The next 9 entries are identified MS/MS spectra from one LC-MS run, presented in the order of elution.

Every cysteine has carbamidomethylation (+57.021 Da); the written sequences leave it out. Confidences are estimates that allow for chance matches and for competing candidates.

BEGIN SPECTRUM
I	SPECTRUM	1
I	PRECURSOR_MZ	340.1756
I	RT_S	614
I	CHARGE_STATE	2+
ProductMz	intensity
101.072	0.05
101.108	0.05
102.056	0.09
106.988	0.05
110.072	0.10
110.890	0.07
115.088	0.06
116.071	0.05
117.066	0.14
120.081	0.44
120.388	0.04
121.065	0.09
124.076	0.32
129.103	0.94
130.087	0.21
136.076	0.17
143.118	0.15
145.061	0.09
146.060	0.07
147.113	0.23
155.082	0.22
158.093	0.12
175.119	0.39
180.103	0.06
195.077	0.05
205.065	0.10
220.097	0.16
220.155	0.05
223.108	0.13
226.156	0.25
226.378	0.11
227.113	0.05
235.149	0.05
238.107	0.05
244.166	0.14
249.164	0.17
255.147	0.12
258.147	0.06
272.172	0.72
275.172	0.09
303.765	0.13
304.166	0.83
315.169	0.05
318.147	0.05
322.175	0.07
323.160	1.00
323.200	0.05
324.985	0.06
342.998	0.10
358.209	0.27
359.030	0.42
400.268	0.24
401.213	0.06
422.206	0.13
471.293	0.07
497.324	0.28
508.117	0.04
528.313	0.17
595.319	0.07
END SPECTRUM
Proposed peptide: SGIM[Oxidation]GAK
Match confidence: 0.90
Next best: nothing close
Fragment assignments: immonium K 101.11 | a2 117.07 | y1-H2O 129.10 | y1-NH3 130.09 | b2 145.06 | y1 147.11 | b3 258.15 | y3 275.17 | y4-CH4SO 358.21 | y4 422.21 | y5-CH4SO 471.29 | y6-CH4SO 528.31

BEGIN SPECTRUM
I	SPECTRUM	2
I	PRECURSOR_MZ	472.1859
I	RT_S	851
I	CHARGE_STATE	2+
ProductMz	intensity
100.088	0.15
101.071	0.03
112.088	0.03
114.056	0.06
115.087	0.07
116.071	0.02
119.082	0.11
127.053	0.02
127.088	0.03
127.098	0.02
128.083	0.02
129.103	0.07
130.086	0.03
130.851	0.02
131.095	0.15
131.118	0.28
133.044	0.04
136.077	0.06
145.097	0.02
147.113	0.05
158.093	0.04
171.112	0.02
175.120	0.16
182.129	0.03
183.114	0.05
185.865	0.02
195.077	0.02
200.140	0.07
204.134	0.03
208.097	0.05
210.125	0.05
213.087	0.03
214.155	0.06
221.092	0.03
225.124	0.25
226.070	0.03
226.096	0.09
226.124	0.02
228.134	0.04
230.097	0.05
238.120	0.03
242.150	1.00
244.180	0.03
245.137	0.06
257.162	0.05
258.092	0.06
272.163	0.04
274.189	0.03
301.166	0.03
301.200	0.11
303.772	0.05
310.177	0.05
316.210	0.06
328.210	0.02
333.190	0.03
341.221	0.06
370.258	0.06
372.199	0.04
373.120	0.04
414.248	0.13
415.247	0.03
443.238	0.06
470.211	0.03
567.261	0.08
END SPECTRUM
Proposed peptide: TCDPCYK
Match confidence: 0.90
Next best: nothing close
Taxon: Drosophila melanogaster
Fragment assignments: y1-H2O 129.10 | y1-NH3 130.09 | immonium C(cam) 133.04 | immonium Y 136.08 | y1 147.11 | y2 310.18 | y3 470.21 | y4 567.26

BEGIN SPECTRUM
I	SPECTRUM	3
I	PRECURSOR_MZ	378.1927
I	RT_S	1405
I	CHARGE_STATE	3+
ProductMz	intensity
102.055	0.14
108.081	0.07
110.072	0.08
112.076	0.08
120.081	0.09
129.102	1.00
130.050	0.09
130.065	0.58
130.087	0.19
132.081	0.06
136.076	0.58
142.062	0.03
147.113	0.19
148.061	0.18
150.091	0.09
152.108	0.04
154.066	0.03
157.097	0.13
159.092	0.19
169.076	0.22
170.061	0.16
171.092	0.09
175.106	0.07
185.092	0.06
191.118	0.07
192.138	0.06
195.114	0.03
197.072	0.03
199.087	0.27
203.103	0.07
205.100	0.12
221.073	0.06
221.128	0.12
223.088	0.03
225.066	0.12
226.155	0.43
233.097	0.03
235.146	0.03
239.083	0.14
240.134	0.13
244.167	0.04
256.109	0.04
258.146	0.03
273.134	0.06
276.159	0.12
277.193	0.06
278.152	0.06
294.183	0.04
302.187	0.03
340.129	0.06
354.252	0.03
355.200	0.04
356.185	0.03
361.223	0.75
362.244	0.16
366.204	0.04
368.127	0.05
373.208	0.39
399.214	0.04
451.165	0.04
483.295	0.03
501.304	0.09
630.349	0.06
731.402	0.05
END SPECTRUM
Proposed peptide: NWTTEKPKE
Match confidence: 0.99
Next best: nothing close
Taxon: Drosophila melanogaster
Fragment assignments: immonium E 102.06 | y1-H2O 130.05 | y1 148.06 | immonium W 159.09 | y2-H2O 258.15 | a2 273.13 | y2 276.16 | y7+++ 278.15 | y3-H2O 355.20 | y3-NH3 356.19 | y6++ 366.20 | y3 373.21 | y4-H2O 483.30 | y4 501.30 | y5 630.35 | y6 731.40

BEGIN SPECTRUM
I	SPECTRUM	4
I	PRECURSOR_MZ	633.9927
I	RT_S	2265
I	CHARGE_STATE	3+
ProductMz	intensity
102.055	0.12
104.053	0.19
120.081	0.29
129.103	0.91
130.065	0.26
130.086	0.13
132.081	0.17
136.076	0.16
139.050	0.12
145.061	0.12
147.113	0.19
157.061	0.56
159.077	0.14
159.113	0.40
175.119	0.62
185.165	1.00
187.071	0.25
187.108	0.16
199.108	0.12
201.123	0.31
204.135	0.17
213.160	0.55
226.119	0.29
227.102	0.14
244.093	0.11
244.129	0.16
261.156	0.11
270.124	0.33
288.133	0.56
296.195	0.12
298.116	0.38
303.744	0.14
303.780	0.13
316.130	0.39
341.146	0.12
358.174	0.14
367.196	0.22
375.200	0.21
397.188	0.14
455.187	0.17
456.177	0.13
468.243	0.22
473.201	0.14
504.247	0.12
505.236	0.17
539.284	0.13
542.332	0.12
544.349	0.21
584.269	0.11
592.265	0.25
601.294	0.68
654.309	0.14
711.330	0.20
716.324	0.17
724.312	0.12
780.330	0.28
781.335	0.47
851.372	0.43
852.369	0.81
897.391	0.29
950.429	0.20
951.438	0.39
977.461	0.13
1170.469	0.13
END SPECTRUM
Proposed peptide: VLLSVGGDKDTVDPENNK
Match confidence: 0.90
Next best: nothing close
Fragment assignments: immonium E 102.06 | y1-H2O 129.10 | y1-NH3 130.09 | y1 147.11 | a2 185.17 | b2 213.16 | y2-NH3 244.13 | y2 261.16 | internal PEN 341.15 | y3-NH3 358.17 | y3 375.20 | internal PENN 455.19 | internal DPEN 456.18 | y4 504.25 | y5-NH3 584.27 | y5 601.29 | y6 716.32

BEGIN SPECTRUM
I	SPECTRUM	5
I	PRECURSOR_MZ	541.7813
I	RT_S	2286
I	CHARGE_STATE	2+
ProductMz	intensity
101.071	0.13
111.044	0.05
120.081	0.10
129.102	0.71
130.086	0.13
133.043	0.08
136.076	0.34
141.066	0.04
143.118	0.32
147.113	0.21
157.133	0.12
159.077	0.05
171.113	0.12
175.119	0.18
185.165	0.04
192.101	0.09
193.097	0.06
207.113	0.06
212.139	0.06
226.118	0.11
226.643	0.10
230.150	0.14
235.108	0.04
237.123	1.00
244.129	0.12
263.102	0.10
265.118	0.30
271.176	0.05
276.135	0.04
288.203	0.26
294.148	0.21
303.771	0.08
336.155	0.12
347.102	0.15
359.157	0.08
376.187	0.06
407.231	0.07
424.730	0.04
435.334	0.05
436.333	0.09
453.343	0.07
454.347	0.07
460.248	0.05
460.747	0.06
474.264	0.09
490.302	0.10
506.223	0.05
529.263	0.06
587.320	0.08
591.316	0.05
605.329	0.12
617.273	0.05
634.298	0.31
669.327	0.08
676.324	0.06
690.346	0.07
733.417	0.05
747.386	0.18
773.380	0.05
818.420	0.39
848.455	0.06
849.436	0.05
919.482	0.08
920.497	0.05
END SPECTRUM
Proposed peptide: VADKDFLM[Oxidation]K
Match confidence: 0.99
Next best: nothing close
Taxon: Drosophila melanogaster
Fragment assignments: immonium F 120.08 | y1-H2O 129.10 | y1-NH3 130.09 | a2 143.12 | y1 147.11 | b2 171.11 | y2-CH4SO 230.15 | y2-H2O 276.14 | y2 294.15 | y3 407.23 | y4-CH4SO 490.30 | b5 529.26 | y5-CH4SO 605.33 | y5 669.33 | b6 676.32 | y7-CH4SO 848.46 | y8-CH4SO 919.48

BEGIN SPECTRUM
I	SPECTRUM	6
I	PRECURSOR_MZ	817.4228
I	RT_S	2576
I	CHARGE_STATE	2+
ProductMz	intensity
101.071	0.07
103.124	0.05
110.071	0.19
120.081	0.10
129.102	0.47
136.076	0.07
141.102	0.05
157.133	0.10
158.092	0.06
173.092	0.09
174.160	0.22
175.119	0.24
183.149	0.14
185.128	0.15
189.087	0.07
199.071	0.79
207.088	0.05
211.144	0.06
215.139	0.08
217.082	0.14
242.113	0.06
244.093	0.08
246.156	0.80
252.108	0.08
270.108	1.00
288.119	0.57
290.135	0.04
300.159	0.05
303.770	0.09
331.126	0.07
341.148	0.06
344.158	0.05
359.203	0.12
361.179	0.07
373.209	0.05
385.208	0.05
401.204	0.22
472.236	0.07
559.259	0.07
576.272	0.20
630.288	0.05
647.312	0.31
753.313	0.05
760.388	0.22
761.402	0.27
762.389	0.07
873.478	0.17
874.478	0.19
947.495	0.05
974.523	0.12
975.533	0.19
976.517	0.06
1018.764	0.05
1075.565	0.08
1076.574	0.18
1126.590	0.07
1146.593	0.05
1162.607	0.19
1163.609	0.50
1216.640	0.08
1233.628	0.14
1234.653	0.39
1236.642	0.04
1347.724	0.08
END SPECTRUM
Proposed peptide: DTALASTTLIASQDAR
Match confidence: 0.99
Next best: nothing close
Taxon: Drosophila melanogaster
Fragment assignments: immonium Q 101.07 | internal AL-CO 157.13 | y1-NH3 158.09 | internal TA 173.09 | y1 175.12 | internal AL 185.13 | a2 189.09 | b2-H2O 199.07 | internal TL 215.14 | b2 217.08 | internal QD 244.09 | y2 246.16 | b3-H2O 270.11 | b3 288.12 | internal STT 290.14 | internal SQD 331.13 | y3-NH3 344.16 | y3 361.18 | a4 373.21 | b4 401.20 | b5 472.24 | y5 576.27 | y6-NH3 630.29 | y6 647.31 | y7 760.39 | y8 873.48 | y8 isotope 874.48 | y9 974.52 | y10 1075.57 | y11 1162.61 | y12 1233.63

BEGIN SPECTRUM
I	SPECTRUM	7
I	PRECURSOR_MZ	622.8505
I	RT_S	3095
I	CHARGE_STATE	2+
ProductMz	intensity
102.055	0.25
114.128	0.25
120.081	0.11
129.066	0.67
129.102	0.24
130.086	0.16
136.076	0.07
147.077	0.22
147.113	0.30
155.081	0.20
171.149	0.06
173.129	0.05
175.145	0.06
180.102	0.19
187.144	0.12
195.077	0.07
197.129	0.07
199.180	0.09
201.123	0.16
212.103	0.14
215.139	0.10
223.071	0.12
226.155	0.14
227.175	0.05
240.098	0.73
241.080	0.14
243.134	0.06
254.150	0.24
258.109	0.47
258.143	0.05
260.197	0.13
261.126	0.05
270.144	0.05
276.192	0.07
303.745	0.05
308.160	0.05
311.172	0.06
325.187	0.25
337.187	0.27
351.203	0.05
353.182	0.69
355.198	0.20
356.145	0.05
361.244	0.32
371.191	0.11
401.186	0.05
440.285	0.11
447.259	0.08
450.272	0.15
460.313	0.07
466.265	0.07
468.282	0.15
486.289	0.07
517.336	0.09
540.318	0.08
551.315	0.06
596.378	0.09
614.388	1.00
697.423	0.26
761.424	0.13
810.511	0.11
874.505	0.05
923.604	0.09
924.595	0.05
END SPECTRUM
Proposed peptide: EQLLM[Oxidation]PGVTLK
Match confidence: 0.99
Next best: nothing close
Taxon: Drosophila melanogaster
Fragment assignments: a1 102.06 | y1-H2O 129.10 | y1-NH3 130.09 | y1 147.11 | internal PG 155.08 | internal VT-CO 173.13 | internal TL-CO 187.14 | internal TL-H2O 197.13 | internal LL-CO 199.18 | internal VT 201.12 | internal TL 215.14 | internal LL 227.18 | b2-H2O 240.10 | b2-NH3 241.08 | internal PGV 254.15 | b2 258.11 | internal GVT 258.14 | y2 260.20 | internal LM[Oxidation] 261.13 | b3-H2O 353.18 | internal PGVT 355.20 | y3 361.24 | b3 371.19 | internal M[Oxidation]PGV 401.19 | y4 460.31 | b4-H2O 466.27 | internal PGVTL 468.28 | y5 517.34 | y6-H2O 596.38 | y6 614.39 | y7-CH4SO 697.42 | y7 761.42 | y8-CH4SO 810.51 | y8 874.51

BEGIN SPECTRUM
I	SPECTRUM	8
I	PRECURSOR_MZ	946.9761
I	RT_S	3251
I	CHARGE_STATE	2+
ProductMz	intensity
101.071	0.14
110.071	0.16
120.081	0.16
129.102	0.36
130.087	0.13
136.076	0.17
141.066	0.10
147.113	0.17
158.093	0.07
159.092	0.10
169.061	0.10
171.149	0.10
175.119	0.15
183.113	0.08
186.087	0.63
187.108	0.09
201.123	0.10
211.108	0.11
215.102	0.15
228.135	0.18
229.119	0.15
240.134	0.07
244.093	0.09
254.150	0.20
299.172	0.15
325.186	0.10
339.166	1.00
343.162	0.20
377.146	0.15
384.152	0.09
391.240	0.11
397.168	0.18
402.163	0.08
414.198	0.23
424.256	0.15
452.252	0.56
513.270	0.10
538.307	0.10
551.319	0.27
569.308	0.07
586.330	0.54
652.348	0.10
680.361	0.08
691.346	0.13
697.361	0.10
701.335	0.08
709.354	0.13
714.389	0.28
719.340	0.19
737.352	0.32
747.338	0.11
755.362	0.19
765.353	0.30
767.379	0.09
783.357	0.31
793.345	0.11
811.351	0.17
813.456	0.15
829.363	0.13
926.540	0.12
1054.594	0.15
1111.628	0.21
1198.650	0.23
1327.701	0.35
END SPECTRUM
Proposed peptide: ANLDVVDQASIDNFMIK
Match confidence: 0.99
Next best: nothing close
Taxon: Drosophila melanogaster
Fragment assignments: immonium Q 101.07 | immonium F 120.08 | y1-H2O 129.10 | y1-NH3 130.09 | y1 147.11 | a2 158.09 | b2-NH3 169.06 | b2 186.09 | b3 299.17 | internal NLD 343.16 | internal DNF 377.15 | y3 391.24 | b4-NH3 397.17 | internal DQAS 402.16 | b4 414.20 | b5 513.27 | y4 538.31 | y5 652.35 | b7-H2O 709.35 | y6 767.38

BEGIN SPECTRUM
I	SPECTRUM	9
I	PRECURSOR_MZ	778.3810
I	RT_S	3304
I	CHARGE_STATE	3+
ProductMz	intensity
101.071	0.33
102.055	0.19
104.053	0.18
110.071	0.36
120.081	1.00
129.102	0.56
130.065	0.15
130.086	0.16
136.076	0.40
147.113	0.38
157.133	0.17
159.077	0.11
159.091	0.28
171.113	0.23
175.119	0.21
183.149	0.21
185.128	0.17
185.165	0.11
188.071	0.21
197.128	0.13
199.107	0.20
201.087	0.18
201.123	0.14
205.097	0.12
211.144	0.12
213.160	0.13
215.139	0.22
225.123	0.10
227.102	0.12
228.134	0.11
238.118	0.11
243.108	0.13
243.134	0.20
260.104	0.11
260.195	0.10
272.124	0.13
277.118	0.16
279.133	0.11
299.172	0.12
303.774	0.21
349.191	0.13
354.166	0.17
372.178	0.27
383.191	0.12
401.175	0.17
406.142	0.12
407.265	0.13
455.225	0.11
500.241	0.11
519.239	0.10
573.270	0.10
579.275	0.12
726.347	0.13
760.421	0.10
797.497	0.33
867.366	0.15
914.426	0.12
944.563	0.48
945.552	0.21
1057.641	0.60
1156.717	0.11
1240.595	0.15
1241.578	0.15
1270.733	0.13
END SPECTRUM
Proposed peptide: LAMQEFM[Oxidation]ILPTGATSFTEAMK
Match confidence: 0.90
Next best: nothing close
Taxon: Drosophila melanogaster
Fragment assignments: immonium Q 101.07 | immonium E 102.06 | immonium M 104.05 | immonium F 120.08 | y1-H2O 129.10 | y1-NH3 130.09 | y1 147.11 | a2 157.13 | b2 185.13 | y3 349.19 | b5 573.27 | y5 579.28 | y6 726.35 | b7 867.37 | y8 914.43 | y12 1240.60

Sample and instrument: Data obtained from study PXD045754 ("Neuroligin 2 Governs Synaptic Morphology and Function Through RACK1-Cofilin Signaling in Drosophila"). The sample originates from Drosophila melanogaster. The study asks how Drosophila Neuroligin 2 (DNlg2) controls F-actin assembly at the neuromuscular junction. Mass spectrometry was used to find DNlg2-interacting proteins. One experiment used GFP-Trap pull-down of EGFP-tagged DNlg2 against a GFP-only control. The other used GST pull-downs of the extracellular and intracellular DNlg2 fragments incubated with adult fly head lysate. Recorded for this sample: extract: affinity pull-down. The digest was prepared with trypsin. The measurements used Q Exactive as the mass spectrometer and HCD for fragmentation.